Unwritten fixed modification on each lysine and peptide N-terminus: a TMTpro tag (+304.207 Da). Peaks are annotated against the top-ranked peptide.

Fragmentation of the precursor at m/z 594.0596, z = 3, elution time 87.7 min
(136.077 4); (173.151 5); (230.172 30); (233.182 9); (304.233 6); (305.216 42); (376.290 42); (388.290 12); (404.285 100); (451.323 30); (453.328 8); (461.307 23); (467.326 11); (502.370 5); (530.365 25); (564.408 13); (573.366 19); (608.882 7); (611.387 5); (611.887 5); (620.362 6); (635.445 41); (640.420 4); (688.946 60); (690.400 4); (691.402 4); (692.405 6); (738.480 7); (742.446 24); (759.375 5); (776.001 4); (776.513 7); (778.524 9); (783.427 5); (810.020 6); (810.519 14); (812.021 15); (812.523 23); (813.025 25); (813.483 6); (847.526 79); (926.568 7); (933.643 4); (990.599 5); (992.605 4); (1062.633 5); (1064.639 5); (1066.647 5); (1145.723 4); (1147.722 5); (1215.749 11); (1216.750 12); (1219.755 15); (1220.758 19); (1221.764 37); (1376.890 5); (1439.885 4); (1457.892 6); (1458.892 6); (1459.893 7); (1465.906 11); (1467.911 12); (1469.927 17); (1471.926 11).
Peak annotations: 404.285: b1, 847.526: y5, 688.946: y7(2+), 305.216: whole tag, 376.290: a1, 635.445: y3, 451.323: y1, 530.365: int. PK, 742.446: int. PKPD, 573.366: b5(2+), 564.408: y2, 467.326: b3(2+), 608.882: b6(2+), 926.568: int. PKPDAL, 813.483: int. PKPDA, 502.370: int. PK-CO, 1376.890: y7, 1145.723: b5, 640.420: y6(2+), 933.643: b3
ID: VPKPDALK
Confidence in the match: secure, 99%
Modifications: only the fixed ones; Calculated monoisotopic mass: 1779.1440 Da; Error: +7.3 ppm; Matched intensity: 54%; Bonds covered: 6 of 7; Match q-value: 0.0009; Protein match: Protein PRRC2A (Prrc2a, Q7TSC1)

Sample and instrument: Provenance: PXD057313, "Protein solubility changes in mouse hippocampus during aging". Species: Mus musculus. Experimental condition: run type: fraction series; material: hippocampus; fraction: 14. The enzyme used for digestion was trypsin. Tandem mass spectra were obtained on Orbitrap Exploris 480 by means of HCD fragmentation.